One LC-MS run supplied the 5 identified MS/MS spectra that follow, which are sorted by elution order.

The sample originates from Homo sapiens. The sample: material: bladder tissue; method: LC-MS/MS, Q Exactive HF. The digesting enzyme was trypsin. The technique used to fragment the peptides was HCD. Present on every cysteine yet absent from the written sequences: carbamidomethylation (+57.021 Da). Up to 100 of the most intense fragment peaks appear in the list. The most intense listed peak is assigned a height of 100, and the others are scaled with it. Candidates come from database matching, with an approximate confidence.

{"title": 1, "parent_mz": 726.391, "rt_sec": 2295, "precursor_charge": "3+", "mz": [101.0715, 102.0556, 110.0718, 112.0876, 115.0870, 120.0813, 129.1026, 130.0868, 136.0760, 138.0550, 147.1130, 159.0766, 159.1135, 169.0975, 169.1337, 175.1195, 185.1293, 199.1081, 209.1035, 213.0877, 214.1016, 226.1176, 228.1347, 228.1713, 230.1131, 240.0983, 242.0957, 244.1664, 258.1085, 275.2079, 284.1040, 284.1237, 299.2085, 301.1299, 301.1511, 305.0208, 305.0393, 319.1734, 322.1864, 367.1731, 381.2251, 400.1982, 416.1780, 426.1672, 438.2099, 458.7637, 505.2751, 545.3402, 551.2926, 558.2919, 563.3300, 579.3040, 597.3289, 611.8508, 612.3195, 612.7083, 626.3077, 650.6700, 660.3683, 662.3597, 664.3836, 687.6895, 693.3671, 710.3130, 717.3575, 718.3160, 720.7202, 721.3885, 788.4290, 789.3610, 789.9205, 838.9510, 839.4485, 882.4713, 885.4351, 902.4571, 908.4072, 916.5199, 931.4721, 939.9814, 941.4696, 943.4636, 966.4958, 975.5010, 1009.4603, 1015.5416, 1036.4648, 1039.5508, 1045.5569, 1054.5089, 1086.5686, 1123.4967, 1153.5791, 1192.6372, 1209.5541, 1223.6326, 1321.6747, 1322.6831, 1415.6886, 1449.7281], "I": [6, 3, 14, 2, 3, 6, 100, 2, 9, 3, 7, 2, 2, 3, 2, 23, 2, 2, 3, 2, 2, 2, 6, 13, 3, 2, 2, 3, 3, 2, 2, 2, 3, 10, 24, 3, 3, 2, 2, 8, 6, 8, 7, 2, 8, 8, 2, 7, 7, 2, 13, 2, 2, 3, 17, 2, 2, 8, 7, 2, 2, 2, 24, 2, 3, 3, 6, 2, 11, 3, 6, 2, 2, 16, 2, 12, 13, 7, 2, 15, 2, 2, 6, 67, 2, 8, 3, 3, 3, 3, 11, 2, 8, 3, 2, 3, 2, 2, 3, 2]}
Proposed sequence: VKAN[Deamidated]SVKQEFEKQDELKR - 98%
Intensity explained: 39% | Neutral mass: 2176.151 Da
Fragment assignments: imm Q 101.0715 | imm E 102.0556 | imm R-NH3 112.0876 | imm F 120.0813 | y1 175.1195 | b4-NH3++ 199.1081 | b2 228.1713 | b3 299.2085 | y7++ 458.7637 | y4 545.3402 | b10-NH3++ 558.2919 | y16+++ 650.6700 | y5 660.3683 | y17+++ 693.3671 | precursor-NH3+++ 720.7202 | y6 788.4290 | y13++ 838.9510 | y13++ 13C 839.4485 | y14++ 882.4713 | y7 916.5199 | y15-NH3++ 931.4721 | y15++ 939.9814 | y16-H2O++ 966.4958 | y16++ 975.5010 | y17++ 1039.5508 | y8 1045.5569 | y9 1192.6372 | y10 1321.6747 | y10 13C 1322.6831 | y11 1449.7281
Likely also present: TQHAILYMNPHK/2 at m/z 726.87, with y1 147.1130 | b2 230.1131 | b3 367.1731 | y3 381.2251 | b4 438.2099 | b5 551.2926 | y5 626.3077 | y7 902.4571 | y8 1015.5416 | y10 1223.6326

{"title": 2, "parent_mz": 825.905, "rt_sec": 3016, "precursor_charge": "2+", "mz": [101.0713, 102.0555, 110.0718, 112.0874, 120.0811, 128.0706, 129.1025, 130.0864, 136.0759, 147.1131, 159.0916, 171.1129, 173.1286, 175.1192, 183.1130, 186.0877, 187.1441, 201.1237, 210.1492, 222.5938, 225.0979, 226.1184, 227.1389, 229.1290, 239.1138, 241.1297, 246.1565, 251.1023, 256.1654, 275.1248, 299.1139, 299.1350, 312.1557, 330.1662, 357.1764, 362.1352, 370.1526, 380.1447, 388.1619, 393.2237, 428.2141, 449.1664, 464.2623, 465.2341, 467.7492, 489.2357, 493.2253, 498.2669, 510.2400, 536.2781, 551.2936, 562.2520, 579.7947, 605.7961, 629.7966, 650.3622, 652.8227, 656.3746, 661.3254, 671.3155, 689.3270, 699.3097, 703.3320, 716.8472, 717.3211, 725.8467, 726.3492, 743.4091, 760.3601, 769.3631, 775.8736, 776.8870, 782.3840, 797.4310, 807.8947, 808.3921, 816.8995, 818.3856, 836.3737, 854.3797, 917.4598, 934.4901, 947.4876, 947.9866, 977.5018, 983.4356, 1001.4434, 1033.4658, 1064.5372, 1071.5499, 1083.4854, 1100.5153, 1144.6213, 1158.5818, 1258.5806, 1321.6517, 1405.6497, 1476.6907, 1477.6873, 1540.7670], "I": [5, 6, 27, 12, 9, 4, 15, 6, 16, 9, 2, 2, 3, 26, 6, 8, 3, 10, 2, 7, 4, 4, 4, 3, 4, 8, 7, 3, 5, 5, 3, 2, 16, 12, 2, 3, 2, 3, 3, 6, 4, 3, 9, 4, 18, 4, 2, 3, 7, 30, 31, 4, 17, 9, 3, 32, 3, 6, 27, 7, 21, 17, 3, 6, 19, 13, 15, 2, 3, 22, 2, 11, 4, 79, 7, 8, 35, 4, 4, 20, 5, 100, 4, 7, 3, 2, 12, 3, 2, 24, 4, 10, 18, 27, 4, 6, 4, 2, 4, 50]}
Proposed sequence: LSEYSHHFVSAFAR - 99%
Intensity explained: 75% | Neutral mass: 1649.795 Da
Fragment assignments: imm E 102.0555 | imm H 110.0718 | imm R-NH3 112.0874 | imm F 120.0811 | imm Y 136.0759 | a2 173.1286 | y1 175.1192 | b2-H2O 183.1130 | b2 201.1237 | internal SH 225.0979 | y2-NH3 229.1290 | y2 246.1565 | internal YS 251.1023 | internal HH 275.1248 | b3-H2O 312.1557 | b3 330.1662 | internal SEY-H2O 362.1352 | internal YSH-H2O 370.1526 | internal SEY 380.1447 | internal YSH 388.1619 | y3 393.2237 | y4 464.2623 | a4 465.2341 | y8++ 467.7492 | b4 493.2253 | y9++ 536.2781 | y5 551.2936 | b5-H2O 562.2520 | y10++ 579.7947 | b11++ 629.7966 | y6 650.3622 | y11++ 661.3254 | a6 689.3270 | b6-H2O 699.3097 | b12++ 703.3320 | y12-H2O++ 716.8472 | b6 717.3211 | y12++ 725.8467 | y12++ 13C 726.3492 | y13-H2O++ 760.3601 | y13++ 769.3631 | y7 797.4310 | precursor-H2O++ 816.8995 | b7-H2O 836.3737 | b7 854.3797 | y8-NH3 917.4598 | y8 934.4901 | b8-H2O 983.4356 | b8 1001.4434 | y9 1071.5499 | b9 1100.5153 | y10 1158.5818 | b11 1258.5806 | y11 1321.6517 | b12 1405.6497 | b13 1476.6907

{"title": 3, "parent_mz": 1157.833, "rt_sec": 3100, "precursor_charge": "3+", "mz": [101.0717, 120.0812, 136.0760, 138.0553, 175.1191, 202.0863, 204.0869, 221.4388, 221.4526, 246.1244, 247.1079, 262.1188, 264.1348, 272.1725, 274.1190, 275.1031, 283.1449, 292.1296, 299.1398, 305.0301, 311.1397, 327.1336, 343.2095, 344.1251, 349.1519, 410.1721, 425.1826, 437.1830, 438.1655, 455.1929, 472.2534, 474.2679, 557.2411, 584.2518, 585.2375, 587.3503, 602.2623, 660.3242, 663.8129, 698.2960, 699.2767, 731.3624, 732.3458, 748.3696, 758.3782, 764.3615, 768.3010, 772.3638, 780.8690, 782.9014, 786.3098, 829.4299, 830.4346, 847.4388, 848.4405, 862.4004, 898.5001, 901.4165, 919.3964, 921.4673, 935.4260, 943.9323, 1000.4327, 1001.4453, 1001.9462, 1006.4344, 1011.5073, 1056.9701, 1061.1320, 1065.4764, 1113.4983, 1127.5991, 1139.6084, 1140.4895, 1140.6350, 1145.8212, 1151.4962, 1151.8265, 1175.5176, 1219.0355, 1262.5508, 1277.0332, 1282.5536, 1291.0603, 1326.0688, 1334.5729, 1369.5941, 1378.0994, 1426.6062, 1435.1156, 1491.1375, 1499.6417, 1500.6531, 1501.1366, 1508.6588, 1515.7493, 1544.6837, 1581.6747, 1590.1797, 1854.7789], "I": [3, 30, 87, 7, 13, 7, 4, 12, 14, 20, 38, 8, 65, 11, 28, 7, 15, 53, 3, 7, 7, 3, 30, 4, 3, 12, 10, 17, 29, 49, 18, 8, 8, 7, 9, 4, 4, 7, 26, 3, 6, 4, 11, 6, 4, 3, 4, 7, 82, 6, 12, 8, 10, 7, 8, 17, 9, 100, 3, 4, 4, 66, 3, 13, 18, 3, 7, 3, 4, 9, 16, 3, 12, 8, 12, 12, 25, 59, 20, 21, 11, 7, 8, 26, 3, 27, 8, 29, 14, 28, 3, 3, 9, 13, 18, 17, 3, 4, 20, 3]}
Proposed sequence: QYYFNSSGSSGYQDYYPHGRPDHYEEAPR at M+1 - 90%
Intensity explained: 79% | Neutral mass: 3470.477 Da (M+1 peak)
Fragment assignments: a1 101.0717 | imm F 120.0812 | imm Y 136.0760 | y1 175.1191 | internal FN 262.1188 | a2 264.1348 | y2 272.1725 | b2-H2O 274.1190 | b2-NH3 275.1031 | internal YF-CO 283.1449 | b2 292.1296 | internal YY-CO 299.1398 | internal YF 311.1397 | internal YY 327.1336 | y3 343.2095 | internal FNS 349.1519 | internal YFN 425.1826 | b3-H2O 437.1830 | b3-NH3 438.1655 | b3 455.1929 | y4 472.2534 | b4-H2O 584.2518 | b4-NH3 585.2375 | b4 602.2623 | internal PHGRPD 660.3242 | y11++ 663.8129 | b5-H2O 698.2960 | b5-NH3 699.2767 | y12++ 732.3458 | y6 764.3615 | y13-NH3++ 772.3638 | y13++ 780.8690 | b6-NH3 786.3098 | y14++ 862.4004 | y7 901.4165 | y15-NH3++ 935.4260 | y15++ 943.9323 | y16++ 1001.4453 | y16++ 13C 1001.9462 | y17-NH3++ 1056.9701 | y17++ 1065.4764 | y9 1113.4983 | precursor-H2O+++ 1151.4962 | precursor-NH3+++ 1151.8265 | y19++ 1175.5176 | y20++ 1219.0355 | y21++ 1262.5508 | b22-NH3++ 1277.0332 | y22-NH3++ 1282.5536 | y22++ 1291.0603 | y23-NH3++ 1326.0688 | y23++ 1334.5729 | y24++ 1378.0994 | b24-H2O++ 1426.6062 | y25++ 1435.1156 | y26-H2O++ 1499.6417 | y26++ 1508.6588 | y27-NH3++ 1581.6747 | y27++ 1590.1797

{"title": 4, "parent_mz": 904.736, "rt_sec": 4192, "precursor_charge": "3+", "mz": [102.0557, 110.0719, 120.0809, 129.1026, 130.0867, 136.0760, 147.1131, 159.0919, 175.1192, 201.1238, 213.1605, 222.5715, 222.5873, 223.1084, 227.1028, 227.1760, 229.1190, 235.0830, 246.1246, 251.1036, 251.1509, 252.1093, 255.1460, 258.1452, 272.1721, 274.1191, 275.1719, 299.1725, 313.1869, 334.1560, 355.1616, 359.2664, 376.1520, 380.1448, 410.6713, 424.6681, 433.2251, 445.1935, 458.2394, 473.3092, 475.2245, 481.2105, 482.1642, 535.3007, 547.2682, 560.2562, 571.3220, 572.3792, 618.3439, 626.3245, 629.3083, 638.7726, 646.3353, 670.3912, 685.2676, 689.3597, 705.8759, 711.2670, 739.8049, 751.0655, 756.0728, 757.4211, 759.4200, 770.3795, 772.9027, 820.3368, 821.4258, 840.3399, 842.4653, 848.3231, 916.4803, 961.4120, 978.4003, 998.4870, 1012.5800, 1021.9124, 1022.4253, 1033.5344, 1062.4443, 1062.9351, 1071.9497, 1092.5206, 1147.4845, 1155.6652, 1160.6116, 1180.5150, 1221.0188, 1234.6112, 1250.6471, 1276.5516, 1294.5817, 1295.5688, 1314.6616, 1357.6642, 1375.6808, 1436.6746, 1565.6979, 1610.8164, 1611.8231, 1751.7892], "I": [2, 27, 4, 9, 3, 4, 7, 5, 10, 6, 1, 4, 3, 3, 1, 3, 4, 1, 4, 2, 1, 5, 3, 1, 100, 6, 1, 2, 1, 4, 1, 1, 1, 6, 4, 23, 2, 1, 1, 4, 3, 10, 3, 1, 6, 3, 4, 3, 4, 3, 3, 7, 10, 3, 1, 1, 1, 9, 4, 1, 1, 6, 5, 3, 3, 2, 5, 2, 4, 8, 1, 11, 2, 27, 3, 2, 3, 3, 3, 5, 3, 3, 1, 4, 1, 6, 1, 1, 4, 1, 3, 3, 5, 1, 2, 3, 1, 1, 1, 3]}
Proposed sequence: HNN[Deamidated]DTQHIWESDSNEFSVIADPR - 90%
Intensity explained: 56% | Neutral mass: 2711.186 Da
Fragment assignments: imm E 102.0557 | imm H 110.0719 | imm F 120.0809 | imm W 159.0919 | y1 175.1192 | internal VI 213.1605 | b2-NH3 235.0830 | internal HI 251.1509 | b2 252.1093 | y2-NH3 255.1460 | y2 272.1721 | b7++ 424.6681 | y4 458.2394 | b8++ 481.2105 | b4 482.1642 | y5 571.3220 | b10++ 638.7726 | y6 670.3912 | b6 711.2670 | b12++ 739.8049 | y7 757.4211 | a7 820.3368 | b14++ 840.3399 | b7 848.3231 | b8 961.4120 | b16++ 978.4003 | b17++ 1021.9124 | y9 1033.5344 | b18-H2O++ 1062.4443 | b18-NH3++ 1062.9351 | b9 1147.4845 | b21++ 1221.0188 | y11 1234.6112 | y13 1436.6746 | y14 1565.6979 | y15 1751.7892

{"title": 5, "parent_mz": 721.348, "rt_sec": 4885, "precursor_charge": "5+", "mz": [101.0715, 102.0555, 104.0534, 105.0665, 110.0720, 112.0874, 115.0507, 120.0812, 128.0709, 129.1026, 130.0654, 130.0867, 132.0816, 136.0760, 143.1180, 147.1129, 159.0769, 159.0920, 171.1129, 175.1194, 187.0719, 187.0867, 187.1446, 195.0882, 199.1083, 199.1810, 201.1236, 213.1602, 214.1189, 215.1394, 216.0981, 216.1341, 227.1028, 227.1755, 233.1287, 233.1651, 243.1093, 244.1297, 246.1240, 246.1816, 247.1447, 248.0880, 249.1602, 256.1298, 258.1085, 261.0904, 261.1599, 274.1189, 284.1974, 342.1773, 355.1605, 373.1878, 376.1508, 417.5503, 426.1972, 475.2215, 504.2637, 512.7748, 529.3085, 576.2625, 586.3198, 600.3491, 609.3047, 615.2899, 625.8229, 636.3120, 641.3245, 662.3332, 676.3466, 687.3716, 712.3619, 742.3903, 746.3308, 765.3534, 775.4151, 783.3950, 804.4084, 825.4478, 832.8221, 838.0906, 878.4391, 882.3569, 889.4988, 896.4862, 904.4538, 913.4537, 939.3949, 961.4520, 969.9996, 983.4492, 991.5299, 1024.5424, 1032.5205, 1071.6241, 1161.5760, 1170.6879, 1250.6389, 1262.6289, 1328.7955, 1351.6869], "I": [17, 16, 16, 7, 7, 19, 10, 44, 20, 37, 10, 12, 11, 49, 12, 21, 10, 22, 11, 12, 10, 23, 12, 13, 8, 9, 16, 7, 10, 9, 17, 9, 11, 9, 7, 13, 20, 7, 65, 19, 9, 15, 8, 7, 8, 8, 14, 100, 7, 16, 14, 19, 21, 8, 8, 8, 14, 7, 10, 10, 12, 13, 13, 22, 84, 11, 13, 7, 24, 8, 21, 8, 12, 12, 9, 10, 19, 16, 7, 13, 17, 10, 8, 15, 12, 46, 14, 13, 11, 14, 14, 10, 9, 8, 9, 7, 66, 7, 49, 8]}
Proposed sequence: SWVNQMESQTGEASKLPYDVTPEQALAHEEVK at M+1 - 90%
Intensity explained: 64% | Neutral mass: 3601.704 Da (M+1 peak)
Fragment assignments: imm Q 101.0715 | imm E 102.0555 | imm M 104.0534 | imm H 110.0720 | y1-H2O 129.1026 | y1-NH3 130.0867 | imm Y 136.0760 | y1 147.1129 | internal TG 159.0769 | imm W 159.0920 | internal TP-CO 171.1129 | internal GE 187.0719 | internal TP 199.1083 | internal VT 201.1236 | internal VN 214.1189 | internal SQ 216.0981 | internal SK 216.1341 | internal PE 227.1028 | internal NQ 243.1093 | a2 246.1240 | y2 246.1816 | internal EQ 258.1085 | internal ME 261.0904 | b2 274.1189 | internal VNQ 342.1773 | internal PEQ 355.1605 | b3 373.1878 | internal PYD 376.1508 | y11+++ 417.5503 | internal PEQA 426.1972 | internal PYDV 475.2215 | y4 504.2637 | y9++ 512.7748 | y16+++ 609.3047 | b5 615.2899 | y11++ 625.8229 | y5 641.3245 | y12++ 676.3466 | y6 712.3619 | y20+++ 742.3903 | b6 746.3308 | y14++ 783.3950 | y22+++ 804.4084 | y7 825.4478 | y23+++ 838.0906 | y8 896.4862 | y16-H2O++ 904.4538 | y16++ 913.4537 | y17++ 969.9996 | y9 1024.5424 | y11 1250.6389 | y12 1351.6869